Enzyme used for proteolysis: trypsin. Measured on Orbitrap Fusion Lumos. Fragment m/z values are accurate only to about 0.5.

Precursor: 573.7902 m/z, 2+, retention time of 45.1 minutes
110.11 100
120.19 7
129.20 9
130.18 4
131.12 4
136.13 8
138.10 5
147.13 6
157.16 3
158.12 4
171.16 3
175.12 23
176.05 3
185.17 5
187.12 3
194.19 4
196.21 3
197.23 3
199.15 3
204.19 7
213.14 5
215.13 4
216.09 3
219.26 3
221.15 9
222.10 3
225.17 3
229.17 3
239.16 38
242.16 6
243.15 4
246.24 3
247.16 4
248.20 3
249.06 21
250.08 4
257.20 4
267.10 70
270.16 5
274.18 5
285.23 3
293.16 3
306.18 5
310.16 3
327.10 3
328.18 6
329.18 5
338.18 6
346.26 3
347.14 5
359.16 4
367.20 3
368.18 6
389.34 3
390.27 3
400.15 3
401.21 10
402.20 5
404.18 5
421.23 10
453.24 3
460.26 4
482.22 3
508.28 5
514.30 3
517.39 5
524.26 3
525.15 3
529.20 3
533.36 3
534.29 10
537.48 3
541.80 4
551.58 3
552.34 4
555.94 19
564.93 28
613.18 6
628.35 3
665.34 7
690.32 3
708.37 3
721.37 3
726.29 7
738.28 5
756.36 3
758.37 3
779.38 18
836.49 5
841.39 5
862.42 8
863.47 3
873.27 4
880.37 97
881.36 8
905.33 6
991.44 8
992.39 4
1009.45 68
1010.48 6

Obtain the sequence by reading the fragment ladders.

Converting the precursor at m/z 573.7902 (2+) to neutral mass gives 1145.566 Da.

y ions, from the C-terminus, starting at water plus a proton (19.018):
y1 175.12: +156.10 = R
y2 274.18: +99.06 = V
y3 421.23: +147.05 = F
y4 534.29: +113.06 = L/I
y5 665.34: +131.05 = M
y6 779.38: +114.04 = N
y7 880.37: +100.99 = T
y8 1009.45: +129.08 = E
Last y ion to whole peptide (MH+): 137.12 = H

The b ions, taken from the N-terminus, build up from a proton (1.007):
b2 267.10: +266.09 = perhaps E + H (order unknown)
b3 368.18: +101.08 = T
b4 482.22: +114.04 = N
b5 613.18: +130.96 = M
b6 726.29: +113.11 = L/I
b7 873.27: +146.98 = F
Subtracting water and the last b ion from MH+: 255.29 = perhaps R + V (order unknown)

Match = HETNMLFVR, mass (calc.) = 1145.565 Da. These steps cannot tell L from I.

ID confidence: 99%
Fragment assignments:
y1: 175.12
a2: 239.16
b2-H2O: 249.06
b2: 267.10
y2: 274.18
b3: 368.18
y3-NH3: 404.18
y3: 421.23
b4: 482.22
y4: 534.29
prec-H2O²⁺: 564.93
b5: 613.18
y5: 665.34
b6-H2O: 708.37
b6: 726.29
y6: 779.38
y7-H2O: 862.42
b7: 873.27
y7: 880.37
y7 13C: 881.36
y8-H2O: 991.44
y8: 1009.45
y8 13C: 1010.48